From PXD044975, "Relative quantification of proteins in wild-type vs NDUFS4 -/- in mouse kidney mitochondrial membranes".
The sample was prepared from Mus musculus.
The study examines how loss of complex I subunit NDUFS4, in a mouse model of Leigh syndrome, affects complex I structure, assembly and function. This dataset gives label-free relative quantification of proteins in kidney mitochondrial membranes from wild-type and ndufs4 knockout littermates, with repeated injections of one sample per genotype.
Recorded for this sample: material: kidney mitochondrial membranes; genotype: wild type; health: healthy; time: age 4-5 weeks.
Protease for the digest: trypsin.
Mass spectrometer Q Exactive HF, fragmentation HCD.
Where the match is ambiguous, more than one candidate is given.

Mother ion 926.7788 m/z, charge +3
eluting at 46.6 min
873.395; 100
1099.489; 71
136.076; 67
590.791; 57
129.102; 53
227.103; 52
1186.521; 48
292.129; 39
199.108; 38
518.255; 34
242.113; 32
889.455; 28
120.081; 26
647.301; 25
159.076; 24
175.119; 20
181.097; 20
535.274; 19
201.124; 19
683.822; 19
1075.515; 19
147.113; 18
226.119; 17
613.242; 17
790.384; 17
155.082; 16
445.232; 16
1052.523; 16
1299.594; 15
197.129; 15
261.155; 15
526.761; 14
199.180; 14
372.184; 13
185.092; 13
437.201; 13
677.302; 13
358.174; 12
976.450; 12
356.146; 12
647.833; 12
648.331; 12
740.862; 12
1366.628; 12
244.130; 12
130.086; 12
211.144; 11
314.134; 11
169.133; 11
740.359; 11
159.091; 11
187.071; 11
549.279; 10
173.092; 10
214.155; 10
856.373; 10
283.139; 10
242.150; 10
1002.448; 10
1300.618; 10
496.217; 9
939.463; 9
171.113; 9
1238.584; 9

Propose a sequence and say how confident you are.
{"DAPGSPNSHIVYQLLSPEPEEGAENK": 0.99}

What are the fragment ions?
{"y1 +K": 147.113, "y2 +N": 261.155, "y5 +GAE": 518.255, "y6 +E": 647.301, "y8 +PE": 873.395, "y8^2": 437.201, "y10 +PE": 1099.489, "y11 +S": 1186.521, "y12 +L": 1299.594, "b2 +DA": 187.071, "b10": 976.450, "b11 +V": 1075.515, "b12 +Y": 1238.584, "b13 +Q": 1366.628, "b13^2": 683.822, "b14^2 +L": 740.359, "y1-H2O": 129.102, "y1-NH3": 130.086, "y2-NH3": 244.130, "y3-H2O": 372.184, "y8-NH3": 856.373, "a2": 159.076, "int(PG)": 155.082, "int(SP)": 185.092, "int(PE-CO)": 199.108, "int(LS)": 201.124, "int(QL-CO)": 214.155, "int(APG)": 226.119, "int(PE)": 227.103, "int(PGS)": 242.113, "int(QL)": 242.150, "int(YQ)": 292.129, "int(SPE)": 314.134, "int(EPE)": 356.146, "int(PNSHI)": 549.279, "int(PEEGAE)": 613.242, "Imm-Y": 136.076, "b14^2 M+1": 740.862}